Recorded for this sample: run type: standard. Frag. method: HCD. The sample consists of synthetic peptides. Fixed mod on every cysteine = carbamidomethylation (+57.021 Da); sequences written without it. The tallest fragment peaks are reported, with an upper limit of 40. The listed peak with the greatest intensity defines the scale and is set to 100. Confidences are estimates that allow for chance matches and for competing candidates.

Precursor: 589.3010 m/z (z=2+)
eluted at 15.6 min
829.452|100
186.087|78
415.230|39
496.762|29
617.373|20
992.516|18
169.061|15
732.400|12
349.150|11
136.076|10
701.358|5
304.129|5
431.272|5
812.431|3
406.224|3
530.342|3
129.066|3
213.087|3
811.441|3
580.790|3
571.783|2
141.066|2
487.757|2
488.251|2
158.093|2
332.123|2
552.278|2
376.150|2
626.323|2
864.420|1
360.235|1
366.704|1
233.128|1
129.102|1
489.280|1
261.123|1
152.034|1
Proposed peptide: GQYPDSVARGK [high]
Molecular formula: C50H80N16O17 | Monoisotopic mass: 1176.5887 Da | Precursor error: -1.1 ppm | Bonds covered: 7 of 10 | Neutral mass: 1176.587 Da
Labelled peaks:
829.452|100 y8
186.087|78 b2
415.230|39 y8²⁺
496.762|29 y9²⁺
617.373|20 y6
992.516|18 y9
169.061|15 b2-NH3
732.400|12 y7
349.150|11 b3
136.076|10 Imm-Y
701.358|5 none
304.129|5 none
431.272|5 y4
812.431|3 y8-NH3
406.224|3 y8-H2O²⁺
530.342|3 y5
129.066|3 none
213.087|3 int(PD)
811.441|3 y8-H2O
580.790|3 p-NH3²⁺
571.783|2 none
141.066|2 none
487.757|2 y9-H2O²⁺
488.251|2 y9-NH3²⁺
158.093|2 a2
332.123|2 b3-NH3
552.278|2 y10-NH3²⁺
376.150|2 int(YPD)
626.323|2 int(PDSVAR)
864.420|1 none
360.235|1 y3
366.704|1 y7²⁺
233.128|1 int(YP-CO)
129.102|1 y1-H2O
489.280|1 none
261.123|1 int(YP)
152.034|1 none